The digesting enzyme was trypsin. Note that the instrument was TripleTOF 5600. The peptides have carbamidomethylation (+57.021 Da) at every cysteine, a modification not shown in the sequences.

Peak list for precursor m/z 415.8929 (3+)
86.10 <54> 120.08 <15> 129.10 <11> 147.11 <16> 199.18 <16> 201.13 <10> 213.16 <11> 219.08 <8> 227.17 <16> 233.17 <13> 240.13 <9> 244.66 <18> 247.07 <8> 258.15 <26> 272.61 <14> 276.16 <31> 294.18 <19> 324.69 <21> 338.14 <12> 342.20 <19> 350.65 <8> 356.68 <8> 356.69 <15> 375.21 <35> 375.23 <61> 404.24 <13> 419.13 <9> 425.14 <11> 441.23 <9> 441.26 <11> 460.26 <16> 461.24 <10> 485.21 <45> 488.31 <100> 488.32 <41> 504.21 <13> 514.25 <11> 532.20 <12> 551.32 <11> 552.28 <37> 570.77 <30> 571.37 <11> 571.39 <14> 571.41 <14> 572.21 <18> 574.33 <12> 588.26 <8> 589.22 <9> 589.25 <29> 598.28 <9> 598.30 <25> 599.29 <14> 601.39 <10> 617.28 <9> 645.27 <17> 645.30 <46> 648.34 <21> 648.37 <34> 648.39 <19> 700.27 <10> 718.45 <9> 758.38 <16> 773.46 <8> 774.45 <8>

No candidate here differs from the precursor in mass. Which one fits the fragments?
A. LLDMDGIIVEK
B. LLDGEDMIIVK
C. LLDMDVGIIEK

A, peptide LLDMDGIIVEK. Looking at matched b and y ions, we get 11 for A, 3 for B and 5 for C.

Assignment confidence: confident
Annotated peaks:
* 488.31 = y4
* 375.23 = y3
* 86.10 = imm(L/I)
* 645.30 = b6
* 276.16 = y2
* 258.15 = y2-H2O
* 342.20 = b3
* 244.66 = y4++
* 758.38 = b7
* 147.11 = y1
* 227.17 = b2
* 199.18 = a2
* 601.39 = y5
* 588.26 = b5